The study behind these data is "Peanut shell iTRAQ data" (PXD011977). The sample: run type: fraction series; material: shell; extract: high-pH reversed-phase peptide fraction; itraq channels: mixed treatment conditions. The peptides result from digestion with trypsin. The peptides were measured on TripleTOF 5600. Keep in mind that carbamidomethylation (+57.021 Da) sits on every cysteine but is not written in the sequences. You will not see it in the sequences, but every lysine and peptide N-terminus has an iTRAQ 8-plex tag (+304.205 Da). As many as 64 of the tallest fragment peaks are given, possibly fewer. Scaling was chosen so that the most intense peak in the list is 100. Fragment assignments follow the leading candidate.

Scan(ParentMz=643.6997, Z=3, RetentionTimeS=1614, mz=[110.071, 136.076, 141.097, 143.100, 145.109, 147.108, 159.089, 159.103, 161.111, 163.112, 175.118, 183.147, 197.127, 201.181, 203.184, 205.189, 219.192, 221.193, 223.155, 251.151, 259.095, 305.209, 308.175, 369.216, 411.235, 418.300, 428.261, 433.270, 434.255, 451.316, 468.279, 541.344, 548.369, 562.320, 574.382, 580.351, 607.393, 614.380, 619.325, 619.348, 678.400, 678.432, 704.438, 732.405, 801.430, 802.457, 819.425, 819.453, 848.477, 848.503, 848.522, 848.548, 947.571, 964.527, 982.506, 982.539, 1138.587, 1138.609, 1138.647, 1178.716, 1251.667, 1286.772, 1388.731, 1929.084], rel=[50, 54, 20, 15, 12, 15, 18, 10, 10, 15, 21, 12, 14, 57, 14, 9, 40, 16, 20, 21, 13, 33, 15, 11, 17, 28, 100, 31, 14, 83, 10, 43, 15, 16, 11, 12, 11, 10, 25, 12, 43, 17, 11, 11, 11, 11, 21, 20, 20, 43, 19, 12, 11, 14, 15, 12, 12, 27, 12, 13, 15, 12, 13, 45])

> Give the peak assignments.
imm H = 110.071, imm Y = 136.076, y1 = 175.118, internal PV = 197.127, internal IH-CO = 223.155, internal IH = 251.151, tag ion = 305.209, y4-NH3 = 411.235, y4 = 428.261, b1 = 433.270, y5 = 541.344, b2 = 562.320, b3 = 619.325, y6 = 678.400, b4 = 732.405, b5-H2O = 801.430, b5 = 819.453, y8 = 848.503, y9 = 947.571, b6 = 982.506, b8 = 1138.609, b9 = 1251.667, b10 = 1388.731, parent = 1929.084

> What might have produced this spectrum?
QEGLSYVGIHIPVGR
Match probability: 99%

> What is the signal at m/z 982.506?
Peak m/z 982.506 -> b6: the first 6 residues (QEGLSY), charge 1+.

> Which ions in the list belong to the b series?
b1, b2, b3, b4, b5, b6, b8, b9 and b10.

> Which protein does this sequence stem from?
Ferredoxin--nitrite reductase, chloroplastic (Ahy_B10g103087, A0A444X377), residues 392 to 406.

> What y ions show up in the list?
y1, y4, y5, y6, y8 and y9.